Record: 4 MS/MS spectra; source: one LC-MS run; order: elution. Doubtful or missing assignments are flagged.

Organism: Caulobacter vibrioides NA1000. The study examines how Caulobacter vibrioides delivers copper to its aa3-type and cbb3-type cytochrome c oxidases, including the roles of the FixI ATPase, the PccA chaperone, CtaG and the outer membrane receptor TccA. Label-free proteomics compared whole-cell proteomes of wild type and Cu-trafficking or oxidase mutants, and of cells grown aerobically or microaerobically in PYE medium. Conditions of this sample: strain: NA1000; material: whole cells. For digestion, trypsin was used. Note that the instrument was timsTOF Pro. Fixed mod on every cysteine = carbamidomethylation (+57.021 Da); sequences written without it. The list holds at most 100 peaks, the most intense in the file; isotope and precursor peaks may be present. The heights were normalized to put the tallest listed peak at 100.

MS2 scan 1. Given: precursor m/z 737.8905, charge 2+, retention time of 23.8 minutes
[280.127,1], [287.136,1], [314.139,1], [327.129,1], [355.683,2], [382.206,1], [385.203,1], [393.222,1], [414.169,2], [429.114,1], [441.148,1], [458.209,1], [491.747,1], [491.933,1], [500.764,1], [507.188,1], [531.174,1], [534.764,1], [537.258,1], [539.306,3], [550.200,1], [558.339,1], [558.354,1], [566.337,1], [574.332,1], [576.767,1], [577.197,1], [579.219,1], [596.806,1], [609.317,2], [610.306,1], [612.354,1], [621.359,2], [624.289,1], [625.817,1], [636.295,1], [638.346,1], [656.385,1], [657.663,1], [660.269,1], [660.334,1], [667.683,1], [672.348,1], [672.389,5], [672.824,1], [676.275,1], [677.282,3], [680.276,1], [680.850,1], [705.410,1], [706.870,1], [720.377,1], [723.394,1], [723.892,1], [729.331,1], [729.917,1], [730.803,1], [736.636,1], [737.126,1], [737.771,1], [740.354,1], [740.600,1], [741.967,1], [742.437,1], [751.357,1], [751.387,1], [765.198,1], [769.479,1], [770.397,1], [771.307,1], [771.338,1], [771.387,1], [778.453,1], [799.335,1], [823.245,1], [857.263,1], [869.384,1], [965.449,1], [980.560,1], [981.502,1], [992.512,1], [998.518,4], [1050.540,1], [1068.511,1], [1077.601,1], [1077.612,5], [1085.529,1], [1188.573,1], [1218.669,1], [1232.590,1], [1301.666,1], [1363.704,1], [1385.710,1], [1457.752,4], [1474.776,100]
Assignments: 558.354 y4, 672.389 y5, 998.518 y8, 1085.529 y9, 574.332 b5, 770.397 y6-17, 385.203 y6-18^2+, 981.502 y8-17, 1068.511 y9-17, 534.764 y9-17^2+, 672.348 y11-18^2+, 672.824 y11-17^2+, 1474.776 p
Candidate sequences:
  LIYSPNDNNRIR [60%]

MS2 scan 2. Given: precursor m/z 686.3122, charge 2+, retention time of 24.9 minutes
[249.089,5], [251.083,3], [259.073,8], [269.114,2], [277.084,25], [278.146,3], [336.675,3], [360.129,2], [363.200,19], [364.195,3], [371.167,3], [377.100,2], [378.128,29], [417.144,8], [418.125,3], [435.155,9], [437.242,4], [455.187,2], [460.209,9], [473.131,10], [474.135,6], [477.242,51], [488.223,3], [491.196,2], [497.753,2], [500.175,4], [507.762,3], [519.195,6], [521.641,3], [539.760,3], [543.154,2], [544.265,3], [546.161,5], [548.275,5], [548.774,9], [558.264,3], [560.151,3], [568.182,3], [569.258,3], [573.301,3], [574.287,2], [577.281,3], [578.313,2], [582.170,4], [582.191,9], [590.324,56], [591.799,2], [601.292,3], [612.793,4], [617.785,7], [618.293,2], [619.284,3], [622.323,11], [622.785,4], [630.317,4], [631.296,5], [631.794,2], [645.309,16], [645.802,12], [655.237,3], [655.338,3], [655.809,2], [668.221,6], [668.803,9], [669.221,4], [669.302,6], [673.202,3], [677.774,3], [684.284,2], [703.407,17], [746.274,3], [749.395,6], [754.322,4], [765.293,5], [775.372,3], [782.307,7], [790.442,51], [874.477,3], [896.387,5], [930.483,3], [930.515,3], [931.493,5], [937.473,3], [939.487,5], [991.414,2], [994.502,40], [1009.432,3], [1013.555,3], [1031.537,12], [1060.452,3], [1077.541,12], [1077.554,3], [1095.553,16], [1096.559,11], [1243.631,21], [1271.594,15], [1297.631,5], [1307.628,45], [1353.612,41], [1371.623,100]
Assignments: 363.200 y3, 477.242 y4, 590.324 y5, 703.407 y6, 790.442 y7, 937.473 y8, 994.502 y9, 497.753 y9^2+, 1095.553 y10, 548.275 y10^2+, 612.793 y11^2+, 277.084 b2, 378.128 b3, 435.155 b4, 582.191 b5, 782.307 b7, 1009.432 b9, 460.209 y4-17, 573.301 y5-17, 1077.541 y10-18, 539.760 y10-17^2+, 259.073 b2-18, 417.144 b4-18, 991.414 b9-18, 249.089 a2, 1371.623 p, 1096.559 y10 13C
Candidate sequences:
  M(+15.99)ETGM(+15.99)SLLNSTR [99%]
Explained intensity: 55%

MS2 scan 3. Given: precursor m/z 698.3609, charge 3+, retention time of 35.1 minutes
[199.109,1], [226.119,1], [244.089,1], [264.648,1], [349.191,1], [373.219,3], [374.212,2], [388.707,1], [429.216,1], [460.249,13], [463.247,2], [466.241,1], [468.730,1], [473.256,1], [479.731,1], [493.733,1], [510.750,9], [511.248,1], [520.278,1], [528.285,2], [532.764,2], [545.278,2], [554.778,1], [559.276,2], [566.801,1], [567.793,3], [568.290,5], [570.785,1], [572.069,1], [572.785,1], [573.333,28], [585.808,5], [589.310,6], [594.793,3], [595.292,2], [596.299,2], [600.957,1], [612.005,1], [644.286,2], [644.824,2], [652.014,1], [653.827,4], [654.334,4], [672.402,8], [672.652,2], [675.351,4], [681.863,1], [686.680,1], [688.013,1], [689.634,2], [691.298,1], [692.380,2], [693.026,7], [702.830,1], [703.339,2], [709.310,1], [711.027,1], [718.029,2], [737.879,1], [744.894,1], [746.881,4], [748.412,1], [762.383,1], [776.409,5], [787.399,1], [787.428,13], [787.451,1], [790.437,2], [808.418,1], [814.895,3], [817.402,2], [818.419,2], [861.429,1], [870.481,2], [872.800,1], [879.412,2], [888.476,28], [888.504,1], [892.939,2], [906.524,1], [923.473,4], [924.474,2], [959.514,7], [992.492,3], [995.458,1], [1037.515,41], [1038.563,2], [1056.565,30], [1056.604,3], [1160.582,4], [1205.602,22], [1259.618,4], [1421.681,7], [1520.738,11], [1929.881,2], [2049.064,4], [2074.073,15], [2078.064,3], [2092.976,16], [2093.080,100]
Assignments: 373.219 y3, 460.249 y4, 573.333 y5, 672.402 y6, 787.428 y7, 888.476 y8, 959.514 y9, 1056.565 y10, 585.808 y11^2+, 528.285 b4, 264.648 b4^2+, 675.351 b5, 776.409 b6, 388.707 b6^2+, 923.473 b7, 1037.515 b8, 567.793 b9^2+, 1205.602 b10, 653.827 b11^2+, 1421.681 b12, 1520.738 b13, 1038.563 y10-18, 520.278 y10-17^2+, 510.750 b8-17^2+, 559.276 b9-17^2+, 594.793 b10-17^2+, 644.824 b11-18^2+, 702.830 b12-17^2+, 808.418 b14-18^2+, 748.412 a6, 2093.080 p, 511.248 b8-17^2+ 13C, 595.292 b10-17^2+ 13C, 654.334 b11^2+ 13C, 924.474 b7 13C
Candidate sequences:
  KRDQFTFNPATDVISPTR [99%]
Explained intensity: 71%

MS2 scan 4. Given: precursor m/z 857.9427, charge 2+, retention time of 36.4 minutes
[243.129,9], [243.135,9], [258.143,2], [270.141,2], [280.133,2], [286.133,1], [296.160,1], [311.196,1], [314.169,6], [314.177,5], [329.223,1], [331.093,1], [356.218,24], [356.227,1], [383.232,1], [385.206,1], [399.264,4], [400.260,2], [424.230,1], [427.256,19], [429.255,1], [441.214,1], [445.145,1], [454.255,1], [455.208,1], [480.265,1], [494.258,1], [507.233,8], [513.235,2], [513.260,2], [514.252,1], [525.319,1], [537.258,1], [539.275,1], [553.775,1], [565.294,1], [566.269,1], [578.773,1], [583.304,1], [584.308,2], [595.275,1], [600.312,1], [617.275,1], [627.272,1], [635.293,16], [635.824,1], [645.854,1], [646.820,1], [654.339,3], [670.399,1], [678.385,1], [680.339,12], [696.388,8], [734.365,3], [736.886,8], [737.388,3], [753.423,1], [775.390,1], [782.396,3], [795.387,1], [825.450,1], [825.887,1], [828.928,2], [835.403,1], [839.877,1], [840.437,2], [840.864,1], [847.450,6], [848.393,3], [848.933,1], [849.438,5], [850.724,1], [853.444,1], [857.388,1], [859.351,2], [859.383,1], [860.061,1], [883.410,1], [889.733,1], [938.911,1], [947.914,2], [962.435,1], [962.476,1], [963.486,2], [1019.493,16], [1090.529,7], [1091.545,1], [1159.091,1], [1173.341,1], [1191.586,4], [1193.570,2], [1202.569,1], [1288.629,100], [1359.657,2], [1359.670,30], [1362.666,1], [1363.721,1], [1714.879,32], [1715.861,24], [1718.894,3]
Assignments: 507.233 y4, 635.293 y5, 734.365 y6, 847.450 y7, 962.476 y8, 1019.493 y9, 1090.529 y10, 1191.586 y11, 1288.629 y12, 1359.670 y13, 680.339 y13^2+, 736.886 y14^2+, 243.135 b2, 356.218 b3, 427.256 b4, 696.388 b7, 753.423 b8, 617.275 y5-18, 537.258 y10-17^2+, 635.824 y12-18^2+, 678.385 b7-18, 848.933 p-18^2+, 849.438 p-17^2+, 1714.879 p, 296.160 int EIA-18, 314.169 int EIA, 383.232 int IAPT, 385.206 int GDLV, 737.388 y14^2+ 13C
Candidate sequences:
  LEIAPTAGDLVQTCAR [99%]
Explained intensity: 70%